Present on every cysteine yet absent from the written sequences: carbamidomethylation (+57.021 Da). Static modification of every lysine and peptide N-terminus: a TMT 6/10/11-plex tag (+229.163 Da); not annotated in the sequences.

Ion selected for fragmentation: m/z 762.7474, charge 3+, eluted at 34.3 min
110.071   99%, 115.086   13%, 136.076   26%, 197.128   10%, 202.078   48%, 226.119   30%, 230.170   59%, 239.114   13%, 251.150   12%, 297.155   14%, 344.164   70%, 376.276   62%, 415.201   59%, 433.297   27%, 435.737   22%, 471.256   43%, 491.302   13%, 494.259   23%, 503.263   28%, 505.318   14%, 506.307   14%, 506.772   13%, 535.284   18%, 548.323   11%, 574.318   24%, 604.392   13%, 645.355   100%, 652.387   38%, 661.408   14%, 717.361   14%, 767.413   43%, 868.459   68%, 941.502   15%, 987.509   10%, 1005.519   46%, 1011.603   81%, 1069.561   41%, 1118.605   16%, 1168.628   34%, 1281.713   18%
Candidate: GWTAPQAAGVIHTDFEK
Assignment confidence: firm
Other candidates: none found
Modifications: only the fixed ones; Formula: C99[13C]8H162N24[15N]2O29; Mass error: -0.3 ppm; Share of listed intensity explained: 61%; Bonds covered: 11 of 16; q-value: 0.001; Measured neutral mass: 2285.220 Da; Stretches of unproven order: G1-T3, P5-A7, A8-G9
Explained peaks: y1 at 376.28 | y2 at 505.32 | y3 at 652.39 | y4 at 767.41 | y5 at 868.46 | y6 at 1005.52 | y6(2+) at 503.26 | y7 at 1118.61 | b3 at 574.32 | b4 at 645.36 | b7 at 941.50 | b9 at 1069.56 | b10 at 1168.63 | b11 at 1281.71 | y6-18 at 987.51 | y6-18(2+) at 494.26 | internal PQ at 226.12 | internal HT at 239.11 | internal IH at 251.15 | internal APQ at 297.16 | imm(H) at 110.07 | cleaved tag at 230.17

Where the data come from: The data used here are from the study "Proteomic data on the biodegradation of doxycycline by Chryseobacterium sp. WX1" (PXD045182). In terms of species, the sample is from Chryseobacterium sp. P567. Conditions of this sample: strain: WX1; material: cells; time: 24 h; medium: doxycycline degradation medium. The protease used was trypsin. Recorded with HCD fragmentation (instrument: Orbitrap Exploris 480).